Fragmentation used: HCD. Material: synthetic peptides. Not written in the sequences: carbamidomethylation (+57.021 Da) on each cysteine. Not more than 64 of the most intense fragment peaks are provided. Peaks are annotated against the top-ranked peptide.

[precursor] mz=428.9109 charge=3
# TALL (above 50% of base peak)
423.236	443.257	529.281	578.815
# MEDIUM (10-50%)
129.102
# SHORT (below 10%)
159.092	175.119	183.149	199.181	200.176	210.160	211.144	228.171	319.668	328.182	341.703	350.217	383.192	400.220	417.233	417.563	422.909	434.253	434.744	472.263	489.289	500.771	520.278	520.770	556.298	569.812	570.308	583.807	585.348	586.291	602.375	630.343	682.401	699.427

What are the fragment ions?
159.092 = W immonium, 175.119 = y1, 200.176 = a2, 210.160 = b2-H2O, 211.144 = b2-NH3, 228.171 = b2, 341.703 = y6-NH3²⁺, 350.217 = y6²⁺, 383.192 = b4-NH3, 400.220 = b4, 422.909 = precursor-H2O³⁺, 423.236 = precursor-NH3³⁺, 434.253 = y7-H2O²⁺, 434.744 = y7-NH3²⁺, 443.257 = y7²⁺, 472.263 = y4-NH3, 489.289 = y4, 500.771 = y8²⁺, 520.278 = y9-H2O²⁺, 520.770 = y9-NH3²⁺, 529.281 = y9²⁺, 569.812 = y10-H2O²⁺, 570.308 = y10-NH3²⁺, 578.815 = y10²⁺, 585.348 = y5-NH3, 602.375 = y5, 682.401 = y6-NH3, 699.427 = y6

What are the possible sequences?
KVGDWPLSARR
Chance of being right: 99%

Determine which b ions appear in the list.
b2 and b4.

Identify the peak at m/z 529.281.
m/z 529.281 is labelled y9²⁺, which refers to the last 9 residues (GDWPLSARR), charge 2+.

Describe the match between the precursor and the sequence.
Error +0.8 ppm vs. calculated m/z 428.9106.

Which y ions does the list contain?
y1, y4, y5, y6, y7, y8, y9 and y10.